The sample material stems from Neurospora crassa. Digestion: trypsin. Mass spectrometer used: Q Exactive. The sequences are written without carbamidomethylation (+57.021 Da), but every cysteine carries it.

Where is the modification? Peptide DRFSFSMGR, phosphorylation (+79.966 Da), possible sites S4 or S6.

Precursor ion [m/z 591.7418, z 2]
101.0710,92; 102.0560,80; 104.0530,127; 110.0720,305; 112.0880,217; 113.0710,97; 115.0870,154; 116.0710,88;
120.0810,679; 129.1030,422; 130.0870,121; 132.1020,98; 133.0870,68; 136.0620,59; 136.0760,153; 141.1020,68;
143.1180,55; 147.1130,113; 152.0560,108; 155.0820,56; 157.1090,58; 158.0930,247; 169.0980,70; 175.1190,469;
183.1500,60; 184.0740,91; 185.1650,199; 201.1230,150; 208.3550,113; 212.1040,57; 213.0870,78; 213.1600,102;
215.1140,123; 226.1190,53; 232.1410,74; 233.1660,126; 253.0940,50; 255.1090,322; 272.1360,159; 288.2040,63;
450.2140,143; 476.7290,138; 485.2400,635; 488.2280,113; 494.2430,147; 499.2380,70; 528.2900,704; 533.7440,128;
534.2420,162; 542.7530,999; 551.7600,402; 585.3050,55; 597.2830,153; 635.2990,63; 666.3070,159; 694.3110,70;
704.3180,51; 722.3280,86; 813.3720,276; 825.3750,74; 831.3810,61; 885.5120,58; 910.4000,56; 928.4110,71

The modified residue is S4: DRFS[Phospho]FSMGR. The modification must be on S4, not on S6, to fit y4 at 450.2140 and y5 at 597.2830.

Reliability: 99%
Annotation: immonium M = 104.0530, immonium R-NH3 = 112.0880, immonium F = 120.0810, y1-H2O = 157.1090, y1-NH3 = 158.0930, y1 = 175.1190, y2-NH3 = 215.1140, y2 = 232.1410, b2-NH3 = 255.1090, b2 = 272.1360, y4 = 450.2140, y8-H3PO4++ = 485.2400, b4-H3PO4 = 488.2280, precursor-H3PO4++ = 542.7530, y5 = 597.2830, b5-H3PO4 = 635.2990, y6-H3PO4 = 666.3070, b6-H3PO4 = 722.3280, y7-H3PO4 = 813.3720